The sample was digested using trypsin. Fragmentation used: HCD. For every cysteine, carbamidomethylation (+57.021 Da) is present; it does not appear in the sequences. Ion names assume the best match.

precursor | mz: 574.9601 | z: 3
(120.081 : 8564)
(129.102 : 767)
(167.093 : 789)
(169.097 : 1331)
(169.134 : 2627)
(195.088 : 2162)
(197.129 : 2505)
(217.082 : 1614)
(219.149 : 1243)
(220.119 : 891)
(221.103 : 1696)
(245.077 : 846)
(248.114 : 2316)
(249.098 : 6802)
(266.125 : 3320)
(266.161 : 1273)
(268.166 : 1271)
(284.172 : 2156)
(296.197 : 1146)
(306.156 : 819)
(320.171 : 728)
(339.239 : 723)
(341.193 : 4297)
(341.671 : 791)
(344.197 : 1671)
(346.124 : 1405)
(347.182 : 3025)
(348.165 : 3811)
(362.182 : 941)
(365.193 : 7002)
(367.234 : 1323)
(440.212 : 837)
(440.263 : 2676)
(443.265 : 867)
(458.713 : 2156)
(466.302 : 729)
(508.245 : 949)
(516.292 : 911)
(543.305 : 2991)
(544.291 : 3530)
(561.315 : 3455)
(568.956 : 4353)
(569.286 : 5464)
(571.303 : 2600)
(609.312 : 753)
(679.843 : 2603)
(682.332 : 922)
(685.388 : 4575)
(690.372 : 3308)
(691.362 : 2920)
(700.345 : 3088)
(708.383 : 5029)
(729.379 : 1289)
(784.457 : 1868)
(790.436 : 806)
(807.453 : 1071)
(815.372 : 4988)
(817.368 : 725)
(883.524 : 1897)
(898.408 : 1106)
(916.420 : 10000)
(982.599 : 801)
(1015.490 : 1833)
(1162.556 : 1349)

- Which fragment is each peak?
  {"y2": 284.172, "y3": 341.193, "y4": 440.263, "y5": 571.303, "y6": 700.345, "y7": 815.372, "y8": 916.420, "y8^2": 458.713, "y9": 1015.490, "y9^2": 508.245, "y10": 1162.556, "y12^2": 679.843, "y13^2": 729.379, "b2": 266.125, "b3": 365.193, "b5": 561.315, "b6": 708.383, "b7": 807.453, "y1-H2O": 129.102, "y2-H2O": 266.161, "y6-H2O": 682.332, "y6-H2O^2": 341.671, "y8-H2O": 898.408, "b2-H2O": 248.114, "b2-NH3": 249.098, "b3-H2O": 347.182, "b3-NH3": 348.165, "b5-H2O": 543.305, "b5-NH3": 544.291, "b6-H2O": 690.372, "b6-NH3": 691.362, "parent-H2O^3": 568.956, "parent-NH3^3": 569.286, "internal GH-CO": 167.093, "internal VP-CO": 169.134, "internal GH": 195.088, "internal VP": 197.129, "internal TD": 217.082, "internal DE": 245.077, "internal VPV": 296.197, "internal PVF": 344.197, "internal TDE": 346.124, "internal VPVF": 443.265, "imm. F": 120.081}

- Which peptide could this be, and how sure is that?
  QHVPVFVTDEMVGHK (confidence 99%)
Likely interfering peptide: APVVVPAGVDVK/2 at m/z 575.85, with b2 169.097, b3 268.166, b4 367.234, b5 466.302, y7 685.388, y8 784.457, y9 883.524, y10 982.599